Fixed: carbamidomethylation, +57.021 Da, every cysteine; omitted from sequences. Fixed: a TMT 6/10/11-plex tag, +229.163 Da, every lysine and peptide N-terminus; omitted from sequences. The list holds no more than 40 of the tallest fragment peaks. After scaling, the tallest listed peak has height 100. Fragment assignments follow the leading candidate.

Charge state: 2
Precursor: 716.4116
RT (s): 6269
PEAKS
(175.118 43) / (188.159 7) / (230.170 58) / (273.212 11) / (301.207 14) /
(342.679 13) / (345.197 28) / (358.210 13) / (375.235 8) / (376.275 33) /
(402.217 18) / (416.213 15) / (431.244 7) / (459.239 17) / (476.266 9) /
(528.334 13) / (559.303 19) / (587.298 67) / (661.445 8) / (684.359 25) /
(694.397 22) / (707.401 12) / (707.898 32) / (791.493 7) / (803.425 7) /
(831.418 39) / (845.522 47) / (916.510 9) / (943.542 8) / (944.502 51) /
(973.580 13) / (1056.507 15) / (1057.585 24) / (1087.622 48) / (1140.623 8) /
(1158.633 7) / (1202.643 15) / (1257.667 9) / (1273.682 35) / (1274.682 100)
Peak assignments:
b3: 587.30
tag ion: 230.17
b6: 944.50
y9: 1087.62
y7: 845.52
y1: 175.12
b5: 831.42
p-NH3++: 707.90
b1: 345.20
b7: 1057.59
a3: 559.30
b2: 459.24
y5++: 301.21
y3-NH3: 358.21
y8: 973.58
p-H2O++: 707.40
a6: 916.51
b8-H2O: 1140.62
y3: 375.24
b8: 1158.63
a5: 803.43
a2: 431.24
Sequence: DNQPFLITVR
Probability: 0.99
Mods: only the fixed ones | Intensity explained: 61% | Backbone bonds with an ion: 8 of 9 | Protein: EGF-like domain-containing protein (LRP2, A0ABI8A380) | Protein positions: 1746-1755 | Organism: Felis catus | Observed mass: 1430.809 Da

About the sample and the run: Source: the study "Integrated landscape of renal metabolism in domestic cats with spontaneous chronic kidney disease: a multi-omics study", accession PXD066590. Derived from Felis catus. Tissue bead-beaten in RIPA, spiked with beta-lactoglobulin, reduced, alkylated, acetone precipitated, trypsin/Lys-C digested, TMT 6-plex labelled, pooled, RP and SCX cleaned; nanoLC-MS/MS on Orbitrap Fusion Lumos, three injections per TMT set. Experimental condition: material: kidney cortex. The digest was prepared with trypsin. The instrument was Orbitrap Fusion Lumos.